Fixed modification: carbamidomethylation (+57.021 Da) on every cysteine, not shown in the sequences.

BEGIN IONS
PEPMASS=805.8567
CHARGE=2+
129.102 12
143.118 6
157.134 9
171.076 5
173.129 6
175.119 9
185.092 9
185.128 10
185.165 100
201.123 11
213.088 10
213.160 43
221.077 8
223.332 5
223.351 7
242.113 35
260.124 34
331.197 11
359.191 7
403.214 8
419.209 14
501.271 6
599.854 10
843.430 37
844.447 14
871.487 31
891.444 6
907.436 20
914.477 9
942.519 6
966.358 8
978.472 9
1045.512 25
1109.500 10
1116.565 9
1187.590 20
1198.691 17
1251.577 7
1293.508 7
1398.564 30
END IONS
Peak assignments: {"221.077": "y2 +DS", "966.358": "y8", "1398.564": "y12", "213.160": "b2 +LV", "185.165": "a2"}
Proposed peptide: LVADFVKEEEDDDS
Probability: 0.60
Could also be: something unlisted (prob. 0.40)
Measured neutral mass: 1609.699 Da

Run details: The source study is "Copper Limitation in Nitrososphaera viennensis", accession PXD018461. Taxonomy: Nitrososphaera viennensis EN76. Conditions of this sample: strain: EN76; material: cells; treatment: copper limitation (TETA chelator); time: 13 days; extract: TRIzol protein extract. The protease used was trypsin. The instrument was Q Exactive Plus. Fragment peaks have been charge-reduced to 1+ wherever their charge could be determined.